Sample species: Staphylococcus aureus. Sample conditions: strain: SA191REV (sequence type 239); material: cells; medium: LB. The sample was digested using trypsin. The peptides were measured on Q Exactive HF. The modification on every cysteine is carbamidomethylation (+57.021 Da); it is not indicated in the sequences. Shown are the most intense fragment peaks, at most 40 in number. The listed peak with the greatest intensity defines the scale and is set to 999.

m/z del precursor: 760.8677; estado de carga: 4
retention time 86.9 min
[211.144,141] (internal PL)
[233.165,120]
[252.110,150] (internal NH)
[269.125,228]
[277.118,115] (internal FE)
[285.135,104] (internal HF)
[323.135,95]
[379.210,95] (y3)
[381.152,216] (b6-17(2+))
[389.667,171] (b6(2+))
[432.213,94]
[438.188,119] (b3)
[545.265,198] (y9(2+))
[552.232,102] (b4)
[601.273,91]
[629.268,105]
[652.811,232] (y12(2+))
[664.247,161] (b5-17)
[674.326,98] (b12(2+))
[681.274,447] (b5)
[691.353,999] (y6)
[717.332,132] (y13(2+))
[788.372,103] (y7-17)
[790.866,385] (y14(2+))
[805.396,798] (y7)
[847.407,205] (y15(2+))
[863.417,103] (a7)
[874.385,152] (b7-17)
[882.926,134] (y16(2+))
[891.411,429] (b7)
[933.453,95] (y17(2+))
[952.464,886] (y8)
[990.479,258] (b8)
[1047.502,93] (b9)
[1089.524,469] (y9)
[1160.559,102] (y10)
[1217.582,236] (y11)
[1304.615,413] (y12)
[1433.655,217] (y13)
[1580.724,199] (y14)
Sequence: WNHNEPLVGQTALFESGAHFNPSQGFR (confidence 99%)
Molecular formula: C137H194N40O40
Calculated mass: 3039.4376 Da
Share of listed intensity explained: 92%
Cleavages seen: 20 of 26
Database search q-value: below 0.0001
Neutral mass: 3039.442 Da